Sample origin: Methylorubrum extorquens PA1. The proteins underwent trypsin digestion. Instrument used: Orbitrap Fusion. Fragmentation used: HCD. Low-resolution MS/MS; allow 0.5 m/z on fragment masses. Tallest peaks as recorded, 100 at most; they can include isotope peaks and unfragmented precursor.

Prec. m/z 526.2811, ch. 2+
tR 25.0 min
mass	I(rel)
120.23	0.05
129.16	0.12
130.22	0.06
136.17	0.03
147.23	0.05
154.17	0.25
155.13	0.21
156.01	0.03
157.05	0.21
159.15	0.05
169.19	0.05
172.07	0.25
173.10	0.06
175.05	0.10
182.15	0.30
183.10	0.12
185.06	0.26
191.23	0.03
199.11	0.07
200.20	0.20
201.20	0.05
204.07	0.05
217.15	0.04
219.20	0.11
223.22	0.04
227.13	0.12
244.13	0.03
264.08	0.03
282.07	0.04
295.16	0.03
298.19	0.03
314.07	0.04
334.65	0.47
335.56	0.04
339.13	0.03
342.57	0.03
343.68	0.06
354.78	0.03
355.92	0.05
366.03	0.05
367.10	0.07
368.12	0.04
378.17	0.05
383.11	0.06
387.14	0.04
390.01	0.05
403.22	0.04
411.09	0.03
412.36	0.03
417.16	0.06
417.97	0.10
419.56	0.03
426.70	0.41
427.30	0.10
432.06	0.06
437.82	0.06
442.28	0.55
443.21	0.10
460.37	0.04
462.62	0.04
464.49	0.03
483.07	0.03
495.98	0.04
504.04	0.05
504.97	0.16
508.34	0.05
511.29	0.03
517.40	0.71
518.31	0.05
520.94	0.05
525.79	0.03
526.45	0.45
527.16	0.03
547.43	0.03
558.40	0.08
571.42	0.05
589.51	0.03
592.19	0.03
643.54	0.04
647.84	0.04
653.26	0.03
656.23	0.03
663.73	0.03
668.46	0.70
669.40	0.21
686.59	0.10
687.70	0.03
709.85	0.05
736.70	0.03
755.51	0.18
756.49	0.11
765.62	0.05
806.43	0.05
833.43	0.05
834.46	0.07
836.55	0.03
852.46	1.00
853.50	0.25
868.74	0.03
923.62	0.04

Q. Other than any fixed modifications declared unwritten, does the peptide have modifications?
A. No, none.

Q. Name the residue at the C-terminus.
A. Arginine (R).

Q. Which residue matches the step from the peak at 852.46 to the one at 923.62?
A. It works out to 71.16, which fits alanine (A) (residue mass 71.04).

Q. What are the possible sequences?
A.
1. QAPSPEPGLR (prob. 99%)

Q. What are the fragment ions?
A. a2+ = 172.07, y1+ = 175.05, b2-H2O+ = 182.15, b2+ = 200.20, y6++ = 334.65, y8-H2O++ = 417.97, y8++ = 426.70, y4+ = 442.28, y4+ 13C = 443.21, parent-H2O++ = 517.40, y5+ = 571.42, y6+ = 668.46, y6+ 13C = 669.40, y7+ = 755.51, y7+ 13C = 756.49, y8+ = 852.46, y8+ 13C = 853.50, y9+ = 923.62

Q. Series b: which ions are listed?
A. b2.

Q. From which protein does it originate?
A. Uncharacterized protein (TK0001_5686, A0A2N9AY53), residues 21 to 30; the same sequence is also encoded elsewhere (other genes: 1).

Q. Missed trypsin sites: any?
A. Zero missed sites.

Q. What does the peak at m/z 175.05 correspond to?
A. The ion y1+ accounts for m/z 175.05: the last residue (R), charge 1+.